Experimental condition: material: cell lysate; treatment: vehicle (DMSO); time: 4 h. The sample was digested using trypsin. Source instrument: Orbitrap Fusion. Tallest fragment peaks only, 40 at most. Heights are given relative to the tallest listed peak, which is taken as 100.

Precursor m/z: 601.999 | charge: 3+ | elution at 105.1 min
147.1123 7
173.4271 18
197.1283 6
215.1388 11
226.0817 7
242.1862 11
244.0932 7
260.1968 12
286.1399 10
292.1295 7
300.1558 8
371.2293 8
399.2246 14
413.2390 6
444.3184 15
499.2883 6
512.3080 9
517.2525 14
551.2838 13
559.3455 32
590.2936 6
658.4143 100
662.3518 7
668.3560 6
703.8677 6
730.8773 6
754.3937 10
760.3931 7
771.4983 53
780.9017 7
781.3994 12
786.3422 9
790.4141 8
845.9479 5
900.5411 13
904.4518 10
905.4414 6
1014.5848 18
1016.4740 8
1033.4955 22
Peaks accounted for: y1 = 147.1123, y2 = 260.1968, y4 = 444.3184, y5 = 559.3455, y6 = 658.4143, y7 = 771.4983, y8 = 900.5411, y9 = 1014.5848, y14++ = 845.9479, b2 = 242.1862, b3 = 371.2293, b4 = 499.2883, b5 = 662.3518, b6 = 790.4141, b7 = 904.4518, b8 = 1033.4955, b8++ = 517.2525, b8-NH3 = 1016.4740, int. NE-H2O = 226.0817, int. NE = 244.0932, int. VDA = 286.1399, int. QY = 292.1295, int. DAL = 300.1558, int. IVDA = 399.2246, int. DALI = 413.2390
Ranking:
- LKEQYQNEIVDALIK (high)
Elemental formula: C81H134N20O26 | Explained intensity: 75% | Bonds covered: 13 of 14 | Measured neutral mass: 1802.975 Da | Stretches of unproven order: A12-L13